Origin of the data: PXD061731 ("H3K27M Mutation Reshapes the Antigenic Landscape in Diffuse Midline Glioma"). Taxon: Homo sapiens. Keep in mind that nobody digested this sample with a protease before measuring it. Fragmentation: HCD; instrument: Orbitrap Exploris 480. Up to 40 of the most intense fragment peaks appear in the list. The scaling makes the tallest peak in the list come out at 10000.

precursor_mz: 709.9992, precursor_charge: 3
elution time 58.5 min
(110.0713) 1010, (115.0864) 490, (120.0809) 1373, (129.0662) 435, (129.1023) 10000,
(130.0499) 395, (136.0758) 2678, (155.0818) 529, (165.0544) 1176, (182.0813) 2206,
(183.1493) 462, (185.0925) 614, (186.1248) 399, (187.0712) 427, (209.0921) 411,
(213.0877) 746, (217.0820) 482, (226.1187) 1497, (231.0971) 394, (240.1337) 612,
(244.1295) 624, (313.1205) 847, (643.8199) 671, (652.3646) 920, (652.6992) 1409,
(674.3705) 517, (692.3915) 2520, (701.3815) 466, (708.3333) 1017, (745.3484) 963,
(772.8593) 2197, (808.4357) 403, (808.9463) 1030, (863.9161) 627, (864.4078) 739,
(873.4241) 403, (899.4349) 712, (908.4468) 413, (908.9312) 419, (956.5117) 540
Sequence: KSREEDPTLTEEEISAMY (90%)
PTMs: none
Chemical formula: C89H142N22O36S
Calculated monoisotopic mass: 2126.9678 Da
Intensity explained: 30%
Bond coverage: 6 of 17
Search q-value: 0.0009
Source protein: Phosphoprotein associated with glycosphingolipid-enriched microdomains 1 (PAG1, Q9NWQ8)
Stretches of unproven order: K1-D6, P7-E11, I14-A16
Matched peaks: 136.0758 imm Y, 182.0813 y1, 313.1205 y2, 643.8199 b11++, 708.3333 b12++, 745.3484 b6, 772.8593 b13++, 863.9161 b15-H2O++, 864.4078 b15-NH3++, 899.4349 b16-H2O++, 908.4468 b16++